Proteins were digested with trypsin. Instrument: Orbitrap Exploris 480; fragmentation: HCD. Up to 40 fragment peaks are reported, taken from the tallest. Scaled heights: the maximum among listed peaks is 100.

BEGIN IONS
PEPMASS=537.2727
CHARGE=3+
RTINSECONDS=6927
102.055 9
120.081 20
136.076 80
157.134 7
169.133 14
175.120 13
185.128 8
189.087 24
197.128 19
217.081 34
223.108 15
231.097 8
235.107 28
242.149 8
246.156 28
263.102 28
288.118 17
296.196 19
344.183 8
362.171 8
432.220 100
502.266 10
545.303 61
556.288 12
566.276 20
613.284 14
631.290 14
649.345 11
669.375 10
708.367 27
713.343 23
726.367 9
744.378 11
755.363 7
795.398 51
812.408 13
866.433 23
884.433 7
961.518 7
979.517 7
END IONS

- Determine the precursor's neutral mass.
  A neutral mass of 1608.796 Da follows from (m/z − 1.00728) × 3.

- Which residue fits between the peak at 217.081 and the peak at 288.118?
  Delta = 71.037; match: alanine (A) (residue mass 71.037).

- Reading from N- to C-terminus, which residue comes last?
  Arginine [R].

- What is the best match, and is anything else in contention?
  #1 SEALTELASYLGEAR (secure, 99%)

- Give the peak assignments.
  - y1, 175.12
- y2, 246.16
- y4, 432.22
- y5, 545.30
- y6, 708.37
- y7, 795.40
- y8, 866.43
- y9, 979.52
- b2, 217.08
- b3, 288.12
- b6, 631.29
- b7, 744.38
- y9-H2O, 961.52
- b6-H2O, 613.28
- b7-H2O, 726.37
- b9-H2O, 884.43
- a2, 189.09
- int. AL-CO, 157.13
- int. AL, 185.13
- int. TE, 231.10
- int. LTE, 344.18
- imm E, 102.06
- imm Y, 136.08
Likely co-fragmented peptide: DFVFPM[Oxidation]FR, charge 2, m/z 537.76; its peaks: b2 263.10, b3 362.17, y4 566.28, y5 713.34, y6 812.41